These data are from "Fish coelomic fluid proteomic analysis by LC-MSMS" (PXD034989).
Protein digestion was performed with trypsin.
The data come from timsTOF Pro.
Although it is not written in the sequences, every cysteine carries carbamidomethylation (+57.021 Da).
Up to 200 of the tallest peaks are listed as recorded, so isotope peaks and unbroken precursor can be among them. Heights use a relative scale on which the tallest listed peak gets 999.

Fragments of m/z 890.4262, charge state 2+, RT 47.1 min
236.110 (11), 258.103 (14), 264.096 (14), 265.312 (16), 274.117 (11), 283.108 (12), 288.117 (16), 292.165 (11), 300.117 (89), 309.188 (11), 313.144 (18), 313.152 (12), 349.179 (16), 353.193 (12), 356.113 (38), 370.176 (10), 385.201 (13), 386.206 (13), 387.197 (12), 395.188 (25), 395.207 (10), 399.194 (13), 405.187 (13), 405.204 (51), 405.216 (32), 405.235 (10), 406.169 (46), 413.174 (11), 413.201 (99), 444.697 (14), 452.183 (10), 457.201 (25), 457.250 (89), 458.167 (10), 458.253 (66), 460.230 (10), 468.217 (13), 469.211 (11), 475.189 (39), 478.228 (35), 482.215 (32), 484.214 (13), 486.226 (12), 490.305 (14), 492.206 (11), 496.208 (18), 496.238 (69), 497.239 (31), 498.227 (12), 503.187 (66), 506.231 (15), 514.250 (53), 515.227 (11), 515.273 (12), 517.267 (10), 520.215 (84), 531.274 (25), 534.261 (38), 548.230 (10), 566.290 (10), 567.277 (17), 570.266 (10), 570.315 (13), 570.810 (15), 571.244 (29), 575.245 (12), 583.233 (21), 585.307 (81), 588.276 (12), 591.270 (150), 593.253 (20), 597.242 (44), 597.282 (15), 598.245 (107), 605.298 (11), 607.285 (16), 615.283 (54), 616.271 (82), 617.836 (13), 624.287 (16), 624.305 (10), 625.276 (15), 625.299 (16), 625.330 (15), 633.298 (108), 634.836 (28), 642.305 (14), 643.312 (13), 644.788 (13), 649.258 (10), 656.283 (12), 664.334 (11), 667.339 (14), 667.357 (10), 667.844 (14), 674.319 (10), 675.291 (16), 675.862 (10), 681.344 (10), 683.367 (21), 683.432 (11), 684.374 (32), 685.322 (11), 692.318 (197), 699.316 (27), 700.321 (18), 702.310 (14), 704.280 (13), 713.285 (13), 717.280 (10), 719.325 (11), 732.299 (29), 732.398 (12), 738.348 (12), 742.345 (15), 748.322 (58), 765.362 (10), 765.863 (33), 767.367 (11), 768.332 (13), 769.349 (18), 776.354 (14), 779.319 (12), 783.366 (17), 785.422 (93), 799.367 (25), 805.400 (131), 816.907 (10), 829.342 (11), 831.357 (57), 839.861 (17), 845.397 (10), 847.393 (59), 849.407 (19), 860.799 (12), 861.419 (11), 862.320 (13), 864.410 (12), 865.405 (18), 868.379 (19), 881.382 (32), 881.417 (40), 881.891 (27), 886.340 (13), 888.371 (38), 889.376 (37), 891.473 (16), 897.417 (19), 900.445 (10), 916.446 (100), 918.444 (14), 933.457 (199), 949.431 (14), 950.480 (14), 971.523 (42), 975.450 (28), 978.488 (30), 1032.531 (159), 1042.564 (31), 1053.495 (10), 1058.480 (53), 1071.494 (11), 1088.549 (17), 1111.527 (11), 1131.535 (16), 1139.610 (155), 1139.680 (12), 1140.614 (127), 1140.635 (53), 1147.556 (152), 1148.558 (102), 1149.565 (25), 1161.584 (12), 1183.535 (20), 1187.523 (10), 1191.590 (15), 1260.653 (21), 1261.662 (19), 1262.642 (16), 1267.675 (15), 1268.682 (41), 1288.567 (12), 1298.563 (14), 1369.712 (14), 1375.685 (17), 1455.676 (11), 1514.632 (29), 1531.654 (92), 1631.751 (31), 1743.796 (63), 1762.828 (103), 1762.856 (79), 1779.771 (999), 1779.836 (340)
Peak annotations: 405.204 (y4+) | 534.261 (y5+ +E) | 591.270 (y6+ +G) | 692.318 (y7+ +T) | 805.400 (y8+ +L) | 933.457 (y9+ +Q) | 1032.531 (y10+ +V) | 1147.556 (y11+ +D) | 1260.653 (y12+ +I) | 816.907 (y16++) | 406.169 (b4+) | 520.215 (b5+ +N) | 633.298 (b6+ +I) | 748.322 (b7+ +D) | 847.393 (b8+ +V) | 975.450 (b9+ +Q) | 1088.549 (b10+ +L) | 387.197 (y4-H2O+) | 674.319 (y7-H2O+) | 675.291 (y7-NH3+) | 916.446 (y9-NH3+) | 274.117 (b3-H2O+) | 503.187 (b5-NH3+) | 615.283 (b6-H2O+) | 616.271 (b6-NH3+) | 1071.494 (b10-NH3+) | 605.298 (a6+) | 881.417 (precursor-H2O++) | 1779.836 (precursor+) | 288.117 (int. TGE) | 399.194 (int. GNNI) | 457.201 (int. NNID) | 1148.558 (y11+ M+1) | 1149.565 (y11+ M+2) | 1261.662 (y12+ M+1)
Top candidate: FSGNNIDVQLTGEGNSK, probability 99%
Formula: C74H118N22O29
Theoretical neutral mass: 1778.8435 Da
Error: -3.2 ppm
Protein: Complement C4B (Chido/Rodgers blood group) (c4b, A0A8D0CMF4)
Residues whose order the peaks leave open: S2-N4, G14-K17